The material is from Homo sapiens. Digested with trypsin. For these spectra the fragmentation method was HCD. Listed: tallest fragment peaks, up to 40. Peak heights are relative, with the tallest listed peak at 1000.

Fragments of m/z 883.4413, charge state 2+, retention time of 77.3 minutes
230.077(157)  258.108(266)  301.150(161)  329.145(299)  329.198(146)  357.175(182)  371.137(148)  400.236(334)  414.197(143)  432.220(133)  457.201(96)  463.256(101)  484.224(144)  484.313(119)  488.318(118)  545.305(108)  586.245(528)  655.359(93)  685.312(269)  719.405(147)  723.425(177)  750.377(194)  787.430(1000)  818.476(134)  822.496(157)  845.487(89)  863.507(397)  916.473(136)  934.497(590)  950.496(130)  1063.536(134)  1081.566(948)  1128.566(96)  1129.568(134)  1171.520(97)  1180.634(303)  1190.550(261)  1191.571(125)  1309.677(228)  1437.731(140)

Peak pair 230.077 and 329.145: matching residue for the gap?
gap=99.068; residue=valine (V); residue mass=99.068

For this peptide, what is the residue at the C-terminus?
It is arginine (R).

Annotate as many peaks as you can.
[(488.318, "y4"), (787.430, "y7 +PSD"), (934.497, "y8 +F"), (1081.566, "y9 +F"), (1180.634, "y10 +V"), (1309.677, "y11 +E"), (1437.731, "y12 +Q"), (230.077, "b2 +[Carbamyl]-EG"), (329.145, "b3 +V"), (457.201, "b4 +Q"), (586.245, "b5 +E"), (685.312, "b6 +V"), (301.150, "a3"), (258.108, "int. QE"), (357.175, "int. VQE"), (414.197, "int. GVQE")]

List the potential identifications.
{"[Carbamyl]-EGVQEVFFPSDLSLR": "very strong, 99%"}

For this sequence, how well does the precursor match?
We calculate m/z 883.4414, so the error is -0.1 ppm.

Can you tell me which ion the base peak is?
The peak at m/z 787.430 belongs to y7, i.e. the last 7 residues (PSDLSLR), charge 1+.